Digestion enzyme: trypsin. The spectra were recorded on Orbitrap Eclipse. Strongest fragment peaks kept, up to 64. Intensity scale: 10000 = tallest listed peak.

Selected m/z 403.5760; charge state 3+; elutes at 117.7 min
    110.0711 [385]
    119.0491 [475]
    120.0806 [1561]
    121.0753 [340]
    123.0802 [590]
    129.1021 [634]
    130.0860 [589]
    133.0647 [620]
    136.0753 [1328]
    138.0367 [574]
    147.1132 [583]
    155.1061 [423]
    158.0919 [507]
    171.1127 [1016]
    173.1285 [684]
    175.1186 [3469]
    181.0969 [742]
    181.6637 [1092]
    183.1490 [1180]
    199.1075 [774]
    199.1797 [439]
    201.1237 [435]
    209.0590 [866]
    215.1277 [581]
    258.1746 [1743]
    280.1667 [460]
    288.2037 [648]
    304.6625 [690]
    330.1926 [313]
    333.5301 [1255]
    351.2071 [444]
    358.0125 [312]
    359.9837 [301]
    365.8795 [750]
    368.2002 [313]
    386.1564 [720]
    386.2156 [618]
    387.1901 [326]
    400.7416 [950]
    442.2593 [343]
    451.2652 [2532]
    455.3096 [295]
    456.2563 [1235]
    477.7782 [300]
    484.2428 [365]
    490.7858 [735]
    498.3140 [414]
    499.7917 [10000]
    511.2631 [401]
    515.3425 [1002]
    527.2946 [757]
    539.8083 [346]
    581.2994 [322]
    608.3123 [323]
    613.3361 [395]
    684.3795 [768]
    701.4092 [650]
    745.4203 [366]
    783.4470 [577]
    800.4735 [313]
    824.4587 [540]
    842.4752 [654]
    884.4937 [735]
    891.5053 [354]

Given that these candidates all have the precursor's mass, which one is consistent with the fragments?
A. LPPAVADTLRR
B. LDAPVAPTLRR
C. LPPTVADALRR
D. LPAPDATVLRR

C - LPPTVADALRR.

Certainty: 99%
Matched peaks: y1+ at 175.12, y4+ at 515.34, y4++ at 258.17, y6+ at 701.41, y6++ at 351.21, y7+ at 800.47, y7++ at 400.74, y8++ at 451.27, y9++ at 499.79, y9+++ at 333.53, y10+++ at 365.88, y1-NH3+ at 158.09, y4-NH3+ at 498.31, y6-NH3+ at 684.38, y7-NH3+ at 783.45, y8-NH3+ at 884.49, y8-H2O++ at 442.26, y9-H2O++ at 490.79, y10-NH3++ at 539.81, a2+ at 183.15, internal-VA at 171.11, internal-TV-CO at 173.13, internal-PT-H2O at 181.10, internal-PT at 199.11, internal-TV at 201.12, internal-TVAD at 387.19, internal-DALR at 456.26, internal-PTVAD at 484.24